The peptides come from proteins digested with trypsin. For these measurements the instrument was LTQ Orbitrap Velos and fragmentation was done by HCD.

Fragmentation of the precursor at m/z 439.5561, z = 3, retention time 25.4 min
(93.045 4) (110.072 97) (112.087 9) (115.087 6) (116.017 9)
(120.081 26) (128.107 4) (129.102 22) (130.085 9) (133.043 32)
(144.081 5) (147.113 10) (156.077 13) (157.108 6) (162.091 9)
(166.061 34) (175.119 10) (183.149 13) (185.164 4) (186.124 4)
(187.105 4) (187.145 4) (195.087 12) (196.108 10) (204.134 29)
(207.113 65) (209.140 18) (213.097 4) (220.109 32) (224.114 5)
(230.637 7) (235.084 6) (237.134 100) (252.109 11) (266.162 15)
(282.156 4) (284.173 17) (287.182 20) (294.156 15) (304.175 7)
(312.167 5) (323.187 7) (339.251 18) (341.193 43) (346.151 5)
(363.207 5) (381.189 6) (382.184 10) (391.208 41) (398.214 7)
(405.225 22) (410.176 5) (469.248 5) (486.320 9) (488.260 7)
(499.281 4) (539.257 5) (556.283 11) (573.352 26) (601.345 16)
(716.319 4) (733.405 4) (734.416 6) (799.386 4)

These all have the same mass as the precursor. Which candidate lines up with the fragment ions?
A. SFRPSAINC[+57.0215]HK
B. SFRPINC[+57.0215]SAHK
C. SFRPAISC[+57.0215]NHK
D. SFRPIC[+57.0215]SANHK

SFRPIC[+57.0215]SANHK, option D. Ion matches (b and y): 5 for A, 7 for B, 6 for C and 11 for D.

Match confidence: almost certain, 99%
Peaks accounted for:
ion	m/z
H immonium	110.072
a2	207.113
b3	391.208
C(cam) immonium	133.043
a5	573.352
F immonium	120.081
y1-18	129.102
y2	284.173
b5	601.345
y2-18	266.162
y5	556.283
b3^2	196.108
y1	147.113
y1-17	130.085
R-17 immonium	112.087
b4	488.260
y3	398.214
b6^2	381.189
y4	469.248
SANH internal	410.176
y5-17	539.257
y6	716.319
b3-18^2	187.105